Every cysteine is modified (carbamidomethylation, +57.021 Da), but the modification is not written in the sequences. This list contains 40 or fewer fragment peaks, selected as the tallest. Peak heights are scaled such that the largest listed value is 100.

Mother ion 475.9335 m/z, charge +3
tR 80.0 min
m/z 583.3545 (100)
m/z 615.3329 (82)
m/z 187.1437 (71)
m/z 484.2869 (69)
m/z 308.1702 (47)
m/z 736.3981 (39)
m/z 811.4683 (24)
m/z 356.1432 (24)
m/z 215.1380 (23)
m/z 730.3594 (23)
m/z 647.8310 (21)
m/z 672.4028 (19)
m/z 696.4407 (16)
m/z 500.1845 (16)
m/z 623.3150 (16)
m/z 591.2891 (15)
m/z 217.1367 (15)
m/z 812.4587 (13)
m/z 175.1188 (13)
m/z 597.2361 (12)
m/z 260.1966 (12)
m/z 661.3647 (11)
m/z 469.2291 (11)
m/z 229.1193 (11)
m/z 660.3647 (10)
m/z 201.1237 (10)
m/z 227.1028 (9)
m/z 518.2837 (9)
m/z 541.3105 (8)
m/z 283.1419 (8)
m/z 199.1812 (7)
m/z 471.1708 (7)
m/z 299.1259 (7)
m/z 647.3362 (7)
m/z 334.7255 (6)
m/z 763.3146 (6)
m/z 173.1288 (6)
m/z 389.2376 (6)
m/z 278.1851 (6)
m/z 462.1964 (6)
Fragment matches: 201.1237 = int LD-CO, 227.1028 = int PE, 229.1193 = int LD, 260.1966 = y2, 308.1702 = y5++, 356.1432 = int PEE, 389.2376 = y3, 469.2291 = int PEEL, 471.1708 = int DPEE, 484.2869 = b4, 518.2837 = y4, 583.3545 = b5, 615.3329 = y5, 696.4407 = b6, 730.3594 = y6, 811.4683 = b7
Putative IDs:
* LRVDVLDPEELK, probability 0.99
Modified residues: none | Formula: C63H108N16O21 | Calculated mass: 1424.7875 Da | Error: -6.2 ppm | Intensity explained: 56% | Bonds covered: 7 of 11 | Order not shown by the fragments: L1-D4, L11-K12

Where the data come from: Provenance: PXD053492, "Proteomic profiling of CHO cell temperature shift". Taxonomy: Cricetulus griseus. The proteins underwent trypsin digestion. Acquired on Orbitrap Eclipse with HCD.